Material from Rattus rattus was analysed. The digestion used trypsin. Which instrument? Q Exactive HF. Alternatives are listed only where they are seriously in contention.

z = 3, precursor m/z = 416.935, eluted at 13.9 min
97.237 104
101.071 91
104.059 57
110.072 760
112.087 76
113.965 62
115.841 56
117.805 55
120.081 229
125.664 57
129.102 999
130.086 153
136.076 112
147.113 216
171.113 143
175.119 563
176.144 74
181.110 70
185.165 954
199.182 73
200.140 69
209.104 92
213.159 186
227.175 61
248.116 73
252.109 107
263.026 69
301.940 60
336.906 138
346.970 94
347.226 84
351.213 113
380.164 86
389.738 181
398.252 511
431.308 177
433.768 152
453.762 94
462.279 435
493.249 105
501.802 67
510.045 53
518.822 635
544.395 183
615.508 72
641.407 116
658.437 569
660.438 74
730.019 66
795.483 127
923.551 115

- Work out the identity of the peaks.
  H immonium: 110.072
R-NH3 immonium: 112.087
LG internal: 171.113
y1: 175.119
AH-CO internal: 181.110
a2: 185.165
IL-CO internal: 199.182
AH internal: 209.104
b2: 213.159
IL internal: 227.175
HN internal: 252.109
GAHN internal: 380.164
y6-NH3++: 389.738
y6++: 398.252
y3: 431.308
y7++: 433.768
y8-NH3++: 453.762
y8++: 462.279
y9++: 518.822
y4: 544.395
y5-NH3: 641.407
y5: 658.437
y8: 923.551

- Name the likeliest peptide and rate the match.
  VILGAHNIKKR
Estimated probability: 99%
Competing matches: nothing close

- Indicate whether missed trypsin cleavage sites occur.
  No cut occurred after K9 and K10, so the count is 2.

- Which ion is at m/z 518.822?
  m/z 518.822 is due to y9++, that is, the last 9 residues (LGAHNIKKR), charge 2+.

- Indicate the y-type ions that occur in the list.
  y1, y3, y4, y5, y6, y7, y8 and y9.